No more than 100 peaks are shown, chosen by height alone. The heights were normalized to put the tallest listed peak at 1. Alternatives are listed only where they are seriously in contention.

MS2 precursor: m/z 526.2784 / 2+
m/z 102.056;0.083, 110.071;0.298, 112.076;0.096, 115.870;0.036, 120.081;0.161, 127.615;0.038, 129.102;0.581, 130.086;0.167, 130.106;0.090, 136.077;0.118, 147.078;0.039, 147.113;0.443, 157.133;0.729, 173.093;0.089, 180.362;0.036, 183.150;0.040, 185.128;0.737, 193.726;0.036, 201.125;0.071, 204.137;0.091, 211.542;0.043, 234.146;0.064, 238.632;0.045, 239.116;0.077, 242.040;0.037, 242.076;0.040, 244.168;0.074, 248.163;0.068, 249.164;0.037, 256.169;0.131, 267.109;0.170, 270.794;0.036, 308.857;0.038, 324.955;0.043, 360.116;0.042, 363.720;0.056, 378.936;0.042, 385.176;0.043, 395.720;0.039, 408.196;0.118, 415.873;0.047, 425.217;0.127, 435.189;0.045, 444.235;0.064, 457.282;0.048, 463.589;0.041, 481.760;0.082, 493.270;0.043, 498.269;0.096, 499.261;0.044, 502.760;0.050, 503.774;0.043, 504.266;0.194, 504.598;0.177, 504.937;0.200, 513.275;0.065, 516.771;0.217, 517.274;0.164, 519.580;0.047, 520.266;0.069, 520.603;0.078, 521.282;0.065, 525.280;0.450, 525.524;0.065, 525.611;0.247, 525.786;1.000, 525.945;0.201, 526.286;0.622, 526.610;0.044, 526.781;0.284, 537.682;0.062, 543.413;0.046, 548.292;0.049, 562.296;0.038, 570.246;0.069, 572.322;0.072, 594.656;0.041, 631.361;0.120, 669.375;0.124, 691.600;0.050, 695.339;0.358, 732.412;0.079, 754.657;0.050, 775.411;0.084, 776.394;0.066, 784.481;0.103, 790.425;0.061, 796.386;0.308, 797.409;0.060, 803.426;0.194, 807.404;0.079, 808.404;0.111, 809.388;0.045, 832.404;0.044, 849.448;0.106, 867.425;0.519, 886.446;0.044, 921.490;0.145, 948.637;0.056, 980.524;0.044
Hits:
1) ALATSSINM(ox)K, probability 99%
Error: +4.1 ppm; Intensity explained: 36%; Bond coverage: 7 of 9; Taxon: Homo sapiens; Precursor neutral mass: 1050.542 Da; Stretches of unproven order: N8-M9
Explained peaks: {"185.128": "b2", "157.133": "a2", "129.102": "y1-H2O", "867.425": "y8", "147.113": "y1", "695.339": "y6", "796.386": "y7", "803.426": "y8-CH4SO", "130.086": "y1-NH3", "256.169": "b3", "425.217": "y8-H2O++", "408.196": "y3", "130.106": "y1-H2O 13C", "481.760": "y9-H2O++", "513.275": "b6-H2O", "521.282": "y4", "457.282": "y4-CH4SO", "980.524": "y9"}

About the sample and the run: Sample organism: Homo sapiens. The peptides result from digestion with trypsin. Which fragmentation method? HCD.